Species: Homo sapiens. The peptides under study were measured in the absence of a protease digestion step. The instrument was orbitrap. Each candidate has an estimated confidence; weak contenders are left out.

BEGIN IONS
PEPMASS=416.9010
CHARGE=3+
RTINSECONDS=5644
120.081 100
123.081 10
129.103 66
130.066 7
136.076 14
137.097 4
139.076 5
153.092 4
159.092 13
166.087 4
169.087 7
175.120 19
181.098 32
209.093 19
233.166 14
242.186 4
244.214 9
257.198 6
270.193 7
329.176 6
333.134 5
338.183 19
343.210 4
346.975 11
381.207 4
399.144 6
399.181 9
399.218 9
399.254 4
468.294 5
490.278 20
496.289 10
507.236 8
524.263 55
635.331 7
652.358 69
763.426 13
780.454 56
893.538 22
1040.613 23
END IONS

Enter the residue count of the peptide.
Number of residues: 9.

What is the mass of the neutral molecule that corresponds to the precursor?
1247.681 Da; that is (m/z − 1.00728) times 3.

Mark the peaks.
  120.081 immonium F
  136.076 immonium Y
  159.092 immonium W
  175.120 y1
  181.098 a2
  209.093 b2
  242.186 internal-LK
  257.198 internal-KK
  338.183 y2
  507.236 y3-NH3
  524.263 y3
  635.331 y4-NH3
  652.358 y4
  763.426 y5-NH3
  780.454 y5
  893.538 y6
  1040.613 y7

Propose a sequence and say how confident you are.
(pyro)-QPFLKKWYR, high, 99%

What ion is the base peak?
m/z 120.081 is identified as immonium F, representing the immonium ion of phenylalanine.

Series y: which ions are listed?
y1, y2, y3, y4, y5, y6 and y7.